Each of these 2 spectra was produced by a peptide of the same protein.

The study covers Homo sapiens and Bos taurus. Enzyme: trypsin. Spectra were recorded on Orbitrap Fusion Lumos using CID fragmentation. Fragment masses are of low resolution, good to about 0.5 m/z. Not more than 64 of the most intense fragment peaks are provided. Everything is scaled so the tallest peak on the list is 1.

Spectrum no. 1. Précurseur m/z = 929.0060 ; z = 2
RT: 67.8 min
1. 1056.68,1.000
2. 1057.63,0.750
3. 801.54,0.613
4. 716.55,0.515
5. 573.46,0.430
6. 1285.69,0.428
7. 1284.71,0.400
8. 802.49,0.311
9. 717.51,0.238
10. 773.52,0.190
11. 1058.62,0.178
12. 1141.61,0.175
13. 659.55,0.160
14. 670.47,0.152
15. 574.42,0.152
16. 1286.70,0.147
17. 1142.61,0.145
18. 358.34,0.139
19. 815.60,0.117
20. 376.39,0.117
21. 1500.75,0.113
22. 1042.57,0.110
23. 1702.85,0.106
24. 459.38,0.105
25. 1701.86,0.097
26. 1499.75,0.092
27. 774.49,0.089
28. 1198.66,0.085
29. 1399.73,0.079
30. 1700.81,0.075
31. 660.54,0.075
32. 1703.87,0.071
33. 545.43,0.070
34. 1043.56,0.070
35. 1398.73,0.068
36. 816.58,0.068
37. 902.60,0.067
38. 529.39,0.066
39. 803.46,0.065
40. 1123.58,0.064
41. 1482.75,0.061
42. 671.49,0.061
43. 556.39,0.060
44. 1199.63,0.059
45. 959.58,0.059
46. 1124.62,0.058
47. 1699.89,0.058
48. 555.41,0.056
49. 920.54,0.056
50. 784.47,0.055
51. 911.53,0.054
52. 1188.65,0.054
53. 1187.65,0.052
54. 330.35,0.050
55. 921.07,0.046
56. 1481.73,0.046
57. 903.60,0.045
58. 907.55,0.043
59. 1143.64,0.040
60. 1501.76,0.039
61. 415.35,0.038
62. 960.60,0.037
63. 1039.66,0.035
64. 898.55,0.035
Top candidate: (+229.16)-QTNPMPGSVGPWK(+229.16)
Assignment confidence: firm, 99%
Labelled peaks:
y1: 376.39
y3: 659.55
y4: 716.55
y5: 815.60
y6: 902.60
y7: 959.58
y8: 1056.68
y9: 1187.65
y10: 1284.71
y11: 1398.73
y12: 1499.75
b1: 358.34
b2: 459.38
b3: 573.46
b4: 670.47
b5: 801.54
b6: 898.55
b8: 1042.57
b9: 1141.61
b10: 1198.66
y8-NH3: 1039.66
b3-H2O: 555.41
b3-NH3: 556.39
b5-NH3: 784.47
b9-H2O: 1123.58
a1: 330.35
a5: 773.52
b3+i: 574.42
y3+i: 660.54
b4+i: 671.49
y4+i: 717.51
b5+i: 802.49
y5+i: 816.58
y6+i: 903.60
y7+i: 960.60
b8+i: 1043.56
y8+i: 1057.63
b9+i: 1142.61
b10+i: 1199.63

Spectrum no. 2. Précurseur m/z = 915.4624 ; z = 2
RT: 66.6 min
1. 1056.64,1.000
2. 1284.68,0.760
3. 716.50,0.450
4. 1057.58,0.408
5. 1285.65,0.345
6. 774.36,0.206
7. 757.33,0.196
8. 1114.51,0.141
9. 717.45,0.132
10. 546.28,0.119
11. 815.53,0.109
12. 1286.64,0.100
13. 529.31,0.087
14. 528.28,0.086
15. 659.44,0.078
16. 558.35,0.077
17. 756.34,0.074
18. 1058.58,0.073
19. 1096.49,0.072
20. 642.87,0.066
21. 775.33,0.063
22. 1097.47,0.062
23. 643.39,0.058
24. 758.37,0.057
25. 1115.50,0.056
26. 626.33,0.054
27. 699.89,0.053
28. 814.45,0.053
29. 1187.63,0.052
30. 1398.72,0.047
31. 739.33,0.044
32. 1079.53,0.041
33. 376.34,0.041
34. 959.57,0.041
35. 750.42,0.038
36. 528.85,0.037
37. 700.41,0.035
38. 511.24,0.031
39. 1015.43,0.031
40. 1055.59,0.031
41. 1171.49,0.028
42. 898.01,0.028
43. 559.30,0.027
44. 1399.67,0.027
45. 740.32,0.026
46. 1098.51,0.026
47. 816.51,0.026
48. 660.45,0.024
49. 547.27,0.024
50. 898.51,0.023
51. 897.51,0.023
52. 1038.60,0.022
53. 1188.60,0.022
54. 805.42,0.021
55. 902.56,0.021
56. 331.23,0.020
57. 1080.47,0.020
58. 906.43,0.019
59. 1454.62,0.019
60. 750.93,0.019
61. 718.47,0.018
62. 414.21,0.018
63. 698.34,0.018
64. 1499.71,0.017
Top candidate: MAQTNPMPGSVGPWK(+229.16)
Assignment confidence: firm, 99%
Labelled peaks:
y1: 376.34
y3: 659.44
y4: 716.50
y5: 815.53
y6: 902.56
y7: 959.57
y8: 1056.64
y8²⁺: 528.85
y9: 1187.63
y10: 1284.68
y10²⁺: 642.87
y11: 1398.72
y11²⁺: 699.89
y12²⁺: 750.42
y13²⁺: 814.45
b3: 331.23
b5: 546.28
b6: 643.39
b7: 774.36
b10: 1015.43
b11: 1114.51
b12: 1171.49
b14: 1454.62
y8-H2O: 1038.60
b4-H2O: 414.21
b5-H2O: 528.28
b6-NH3: 626.33
b7-H2O: 756.34
b7-NH3: 757.33
b11-H2O: 1096.49
b5+i: 547.27
y3+i: 660.45
y4+i: 717.45
b7-NH3+i: 758.37
b7+i: 775.33
y5+i: 816.51
y8+i: 1057.58
b11+i: 1115.50
y9+i: 1188.60
y10+i: 1285.65
y11+i: 1399.67

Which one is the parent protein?
Beta-crystallin A3 (CRYBA1, P11843, Bos taurus).

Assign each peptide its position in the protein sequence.
MAQTNPMPGSVGPWK (18-32), QTNPMPGSVGPWK (20-32).

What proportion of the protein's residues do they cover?
Sequence coverage is 7% (15 of 215 residues).